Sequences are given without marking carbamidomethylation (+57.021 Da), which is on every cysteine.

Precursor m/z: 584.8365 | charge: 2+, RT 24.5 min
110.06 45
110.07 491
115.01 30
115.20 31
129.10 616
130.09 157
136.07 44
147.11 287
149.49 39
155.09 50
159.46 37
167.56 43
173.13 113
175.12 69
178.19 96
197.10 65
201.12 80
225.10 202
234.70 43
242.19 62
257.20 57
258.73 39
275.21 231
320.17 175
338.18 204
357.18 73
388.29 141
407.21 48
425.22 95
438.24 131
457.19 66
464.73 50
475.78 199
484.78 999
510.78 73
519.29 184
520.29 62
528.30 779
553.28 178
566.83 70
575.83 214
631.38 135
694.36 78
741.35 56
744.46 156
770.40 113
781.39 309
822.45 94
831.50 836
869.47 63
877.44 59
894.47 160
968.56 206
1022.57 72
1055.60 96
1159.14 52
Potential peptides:
  ISHSLNELKK (confidence 0.99)
PTMs: none; Theoretical neutral mass: 1167.6612 Da; Precursor mass error: -2.3 ppm; Matched intensity: 83%; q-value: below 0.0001; From protein: Alpha-catulin (CTNNAL1, Q9UBT7); Position in protein: 386-395; Stretches of unproven order: N6-E7
Fragment matches: Imm-H at 110.07, y(1)-H2O at 129.10, y(1)-NH3 at 130.09, y(1) at 147.11, a(2) at 173.13, int SH-CO at 197.10, b(2) at 201.12, int SH at 225.10, int LK at 242.19, y(2)-H2O at 257.20, y(2) at 275.21, b(3)-H2O at 320.17, b(3) at 338.18, int LNE at 357.18, y(3) at 388.29, b(4)-H2O at 407.21, b(4) at 425.22, y(8)-H2O²⁺ at 475.78, y(8)²⁺ at 484.78, y(9)-H2O²⁺ at 519.29, b(5)-H2O at 520.29, y(9)²⁺ at 528.30, prec-H2O²⁺ at 575.83, y(5) at 631.38, y(6) at 744.46, b(7) at 781.39, y(7) at 831.50, b(8)-NH3 at 877.44, b(8) at 894.47, y(8) at 968.56, b(9) at 1022.57, y(9) at 1055.60

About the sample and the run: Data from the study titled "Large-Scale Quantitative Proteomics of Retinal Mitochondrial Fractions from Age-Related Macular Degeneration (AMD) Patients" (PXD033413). This one is from Homo sapiens. Experimental condition: material: retinal pigment epithelium, organelle-enriched fraction; clinical group: early AMD (Minnesota Grading System stage 2). The protein sample was treated with trypsin for digestion. The data come from Orbitrap Fusion Lumos.